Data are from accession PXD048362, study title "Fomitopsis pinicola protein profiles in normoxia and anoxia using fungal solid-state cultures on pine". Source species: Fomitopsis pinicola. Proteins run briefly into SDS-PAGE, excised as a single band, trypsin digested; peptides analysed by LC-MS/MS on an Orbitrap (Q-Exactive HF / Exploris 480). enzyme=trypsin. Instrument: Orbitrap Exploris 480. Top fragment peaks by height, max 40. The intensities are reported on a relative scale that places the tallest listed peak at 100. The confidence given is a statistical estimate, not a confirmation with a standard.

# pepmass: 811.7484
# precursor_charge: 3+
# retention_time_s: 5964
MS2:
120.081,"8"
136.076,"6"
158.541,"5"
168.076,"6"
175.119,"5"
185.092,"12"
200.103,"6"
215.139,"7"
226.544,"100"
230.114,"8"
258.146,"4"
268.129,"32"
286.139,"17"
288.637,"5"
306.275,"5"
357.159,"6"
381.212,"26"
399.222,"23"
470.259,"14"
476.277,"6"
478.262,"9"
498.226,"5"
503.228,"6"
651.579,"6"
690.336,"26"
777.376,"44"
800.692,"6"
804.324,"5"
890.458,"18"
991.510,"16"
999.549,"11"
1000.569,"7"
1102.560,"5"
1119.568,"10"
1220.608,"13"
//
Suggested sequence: (ac)-AATLAQLTQC(cam)LTQTLSPDTTTR - 0.99
PTMs: acetylation on the N-terminus and carbamidomethylation on C10 | Elemental formula: C101H173N29O38S | Mass error: +0.7 ppm | Bond coverage: 12 of 21 | From protein: Importin N-terminal domain-containing protein (FOMPIDRAFT_1037743, S8E389) | Residues: 2-23 | Precursor neutral mass: 2432.223 Da | Order taken from the database: A1-A2, Q6-L11, P17-D18
Assigned peaks: 175.12 [y1], 185.09 [b2], 200.10 [internal-AQ], 215.14 [internal-TL], 230.11 [internal-TQ], 258.15 [a3], 268.13 [b3-H2O], 286.14 [b3], 288.64 [y5-NH3++], 381.21 [b4-H2O], 399.22 [b4], 470.26 [b5], 478.26 [y4], 503.23 [internal-LTQC(cam)], 690.34 [y6], 777.38 [y7], 890.46 [y8], 991.51 [y9], 1119.57 [y10], 1220.61 [y11]